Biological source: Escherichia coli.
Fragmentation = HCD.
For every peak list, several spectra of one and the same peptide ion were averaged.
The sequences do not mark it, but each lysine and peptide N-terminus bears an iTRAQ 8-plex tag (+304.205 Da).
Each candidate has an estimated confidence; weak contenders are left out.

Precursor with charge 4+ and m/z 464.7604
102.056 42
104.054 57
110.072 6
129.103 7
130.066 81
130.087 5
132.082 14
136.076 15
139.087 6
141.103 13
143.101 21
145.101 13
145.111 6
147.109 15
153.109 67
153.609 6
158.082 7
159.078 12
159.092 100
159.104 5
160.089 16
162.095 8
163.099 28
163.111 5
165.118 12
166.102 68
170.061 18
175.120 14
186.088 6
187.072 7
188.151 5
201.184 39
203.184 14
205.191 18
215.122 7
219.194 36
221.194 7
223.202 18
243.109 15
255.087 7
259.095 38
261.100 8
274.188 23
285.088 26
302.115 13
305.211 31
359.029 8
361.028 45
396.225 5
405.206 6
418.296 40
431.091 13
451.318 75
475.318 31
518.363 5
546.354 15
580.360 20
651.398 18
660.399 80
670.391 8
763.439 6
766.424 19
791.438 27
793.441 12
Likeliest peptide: IGANMIWDAEK - 99%
Modifications: only the fixed ones
Molecular formula: C69[13C]14H134N20[15N]2O23S
Monoisotopic mass: 1855.0123 Da
Share of listed intensity explained: 41%
Cleavages seen: 9 of 10
Organism: Escherichia coli
Fragment matches: 451.318 y_1 | 580.360 y_2 | 651.398 y_3 | 766.424 y_4 | 418.296 b_1 | 475.318 b_2 | 546.354 b_3 | 660.399 b_4 | 791.438 b_5 | 518.363 a_3 | 763.439 a_5 | 243.109 GAN internal | 102.056 imm E | 104.054 imm M | 159.092 imm W | 305.211 tag ion